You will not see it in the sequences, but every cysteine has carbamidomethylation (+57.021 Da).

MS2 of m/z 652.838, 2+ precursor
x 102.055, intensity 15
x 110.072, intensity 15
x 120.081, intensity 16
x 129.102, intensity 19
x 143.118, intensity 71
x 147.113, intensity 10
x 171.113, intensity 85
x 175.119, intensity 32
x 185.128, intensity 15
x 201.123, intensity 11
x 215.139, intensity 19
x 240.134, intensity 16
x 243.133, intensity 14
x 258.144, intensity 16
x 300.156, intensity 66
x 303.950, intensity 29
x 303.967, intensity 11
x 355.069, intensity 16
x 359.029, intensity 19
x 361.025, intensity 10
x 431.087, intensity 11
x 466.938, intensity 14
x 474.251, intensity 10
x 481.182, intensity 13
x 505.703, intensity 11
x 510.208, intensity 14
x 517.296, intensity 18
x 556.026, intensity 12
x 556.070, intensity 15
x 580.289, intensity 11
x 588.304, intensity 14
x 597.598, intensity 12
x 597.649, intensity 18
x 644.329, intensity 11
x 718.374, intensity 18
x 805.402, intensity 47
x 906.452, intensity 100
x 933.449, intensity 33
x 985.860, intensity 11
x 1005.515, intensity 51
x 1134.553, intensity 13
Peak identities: 906.452 y8, 171.113 b2, 143.118 a2, 300.156 b3, 1005.515 y9, 805.402 y7, 175.119 y1, 215.139 int(LE-CO), 718.374 y6, 102.055 Imm-E, 243.133 int(LE), 1134.553 y10, 201.123 int(VT), 644.329 precursor-NH3++
Peptide: GLEVTSTEVVDR, 99%
Theoretical neutral mass: 1303.6620 Da | Source protein: Rho guanine nucleotide exchange factor 40 (Arhgef40, Q3UPH7) | Position in protein: 1037-1048 | Precursor neutral mass: 1303.661 Da | Residues whose order the peaks leave open: G1-L2, T7-D11

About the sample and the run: The sample derives from Mus musculus. Experimental condition: strain: mHippoE-2; material: hippocampal cell line lysate; extract: RNA pulldown, streptavidin-agarose, biotin elution. Proteolytic enzyme: trypsin. The data come from Q Exactive HF.